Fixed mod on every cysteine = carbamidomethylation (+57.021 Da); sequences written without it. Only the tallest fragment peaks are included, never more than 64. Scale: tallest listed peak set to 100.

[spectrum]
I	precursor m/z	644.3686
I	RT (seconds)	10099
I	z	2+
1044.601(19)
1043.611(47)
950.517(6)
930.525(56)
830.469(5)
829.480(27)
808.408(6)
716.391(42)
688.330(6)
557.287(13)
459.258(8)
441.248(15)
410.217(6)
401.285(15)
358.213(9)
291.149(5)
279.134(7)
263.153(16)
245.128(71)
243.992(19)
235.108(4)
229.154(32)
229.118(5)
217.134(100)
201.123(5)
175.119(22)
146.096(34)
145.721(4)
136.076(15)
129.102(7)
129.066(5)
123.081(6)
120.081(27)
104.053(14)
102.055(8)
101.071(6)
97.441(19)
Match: [+26.0157]-AFLTLAEDILR
Probability: 0.80
Also possible: none close
Assignments:
a2 217.134
b2 245.128
y8 930.525
y9 1043.611
y6 716.391
imm(F) 120.081
y7 829.480
y1 175.119
y3 401.285
b4-H2O 441.248
b3 358.213
imm(E) 102.055
b4 459.258
int. DI 229.118
int. DI-CO 201.123

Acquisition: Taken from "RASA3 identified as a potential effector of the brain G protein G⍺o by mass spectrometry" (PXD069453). The sample was taken from Mus musculus. Experimental condition: material: whole brain lysate immunoprecipitate; treatment: anti-Gαo IP, GTPγS; dose: 100 µM nucleotide; extract: gel plug in-gel tryptic digest. The protease used was trypsin. Data acquired on Q Exactive Plus.